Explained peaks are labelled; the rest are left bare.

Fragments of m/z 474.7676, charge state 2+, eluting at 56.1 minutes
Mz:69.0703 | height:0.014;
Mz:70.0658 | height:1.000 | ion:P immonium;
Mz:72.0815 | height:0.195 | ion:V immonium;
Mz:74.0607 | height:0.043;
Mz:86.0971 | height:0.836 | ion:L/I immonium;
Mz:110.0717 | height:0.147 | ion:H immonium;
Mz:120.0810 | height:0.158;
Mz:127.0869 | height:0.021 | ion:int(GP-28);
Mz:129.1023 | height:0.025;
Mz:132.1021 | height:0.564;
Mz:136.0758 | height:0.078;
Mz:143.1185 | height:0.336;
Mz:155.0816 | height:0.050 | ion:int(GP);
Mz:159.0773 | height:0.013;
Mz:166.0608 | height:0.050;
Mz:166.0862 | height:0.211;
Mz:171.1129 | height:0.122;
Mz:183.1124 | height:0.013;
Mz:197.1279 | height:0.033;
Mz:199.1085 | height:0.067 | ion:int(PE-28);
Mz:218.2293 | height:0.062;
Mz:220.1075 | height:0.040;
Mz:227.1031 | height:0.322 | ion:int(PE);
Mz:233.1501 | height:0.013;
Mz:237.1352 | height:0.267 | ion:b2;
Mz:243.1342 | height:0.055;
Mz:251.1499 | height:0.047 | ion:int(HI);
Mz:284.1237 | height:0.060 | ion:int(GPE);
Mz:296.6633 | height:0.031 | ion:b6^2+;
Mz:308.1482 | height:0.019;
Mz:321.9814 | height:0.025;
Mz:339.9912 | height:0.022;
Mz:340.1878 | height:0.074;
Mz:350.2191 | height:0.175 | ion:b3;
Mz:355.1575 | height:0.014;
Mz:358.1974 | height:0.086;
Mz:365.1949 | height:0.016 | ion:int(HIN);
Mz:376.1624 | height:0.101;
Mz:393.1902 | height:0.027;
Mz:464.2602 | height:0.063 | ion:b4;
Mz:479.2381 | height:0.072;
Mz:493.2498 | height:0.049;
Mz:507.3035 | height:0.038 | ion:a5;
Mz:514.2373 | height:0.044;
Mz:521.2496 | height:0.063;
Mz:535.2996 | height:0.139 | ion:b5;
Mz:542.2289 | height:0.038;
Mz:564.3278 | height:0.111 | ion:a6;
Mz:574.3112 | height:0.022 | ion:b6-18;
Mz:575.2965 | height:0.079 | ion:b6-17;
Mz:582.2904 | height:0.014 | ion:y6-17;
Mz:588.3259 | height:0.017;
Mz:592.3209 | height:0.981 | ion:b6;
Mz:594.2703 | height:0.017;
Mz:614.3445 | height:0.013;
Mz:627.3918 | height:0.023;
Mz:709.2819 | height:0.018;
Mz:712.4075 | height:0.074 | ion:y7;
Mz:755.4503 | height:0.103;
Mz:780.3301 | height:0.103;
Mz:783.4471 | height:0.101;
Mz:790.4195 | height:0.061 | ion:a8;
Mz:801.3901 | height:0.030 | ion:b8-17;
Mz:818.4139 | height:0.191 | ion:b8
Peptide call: VHINAGPEI-[Amidated], probability 99%
Chemical formula: C42H69N13O12
Precursor error: +1.9 ppm
Bond coverage: 6 of 8

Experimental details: The biological material was derived from Homo sapiens. The peptides were measured without protease digestion. Instrument = orbitrap.